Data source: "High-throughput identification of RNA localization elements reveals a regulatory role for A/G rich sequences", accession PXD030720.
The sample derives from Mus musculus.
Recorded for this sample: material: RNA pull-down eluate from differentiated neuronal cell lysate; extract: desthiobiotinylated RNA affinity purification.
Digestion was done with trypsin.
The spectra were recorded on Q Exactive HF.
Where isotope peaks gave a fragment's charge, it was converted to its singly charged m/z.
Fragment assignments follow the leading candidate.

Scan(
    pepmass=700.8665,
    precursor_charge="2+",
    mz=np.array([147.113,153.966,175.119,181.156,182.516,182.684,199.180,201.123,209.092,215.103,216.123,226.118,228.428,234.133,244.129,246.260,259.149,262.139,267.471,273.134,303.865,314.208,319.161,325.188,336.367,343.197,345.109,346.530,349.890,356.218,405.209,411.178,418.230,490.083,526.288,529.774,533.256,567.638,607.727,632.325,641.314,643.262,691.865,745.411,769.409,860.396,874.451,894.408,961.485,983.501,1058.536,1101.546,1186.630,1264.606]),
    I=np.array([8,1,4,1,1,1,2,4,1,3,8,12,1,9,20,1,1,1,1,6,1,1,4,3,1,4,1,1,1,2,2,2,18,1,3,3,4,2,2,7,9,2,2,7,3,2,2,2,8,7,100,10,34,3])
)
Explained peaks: {"y1": 147.113, "b2": 215.103, "y2-H2O": 244.129, "y2": 262.139, "y3": 319.161, "b3-H2O": 325.188, "b3": 343.197, "y4": 418.230, "internal-PSEIV": 526.288, "y10++": 529.774, "y5": 533.256, "y6": 632.325, "internal-PSEIVD": 641.314, "precursor-H2O++": 691.865, "y7": 745.411, "b7": 769.409, "y8": 874.451, "y9": 961.485, "b9": 983.501, "y10": 1058.536, "y11": 1186.630}
Candidate sequences:
  VDKPSEIVDVGDK, confident, 99%
Modified residues: none; Chemical formula: C60H101N15O23; Calculated monoisotopic mass: 1399.7195 Da; Intensity explained: 73%; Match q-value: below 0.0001; From protein: Zinc finger CCHC domain-containing protein 17 (Zcchc17, Q9ESX4); Precursor neutral mass: 1399.718 Da; Order not fixed by the main ion series: V1-D2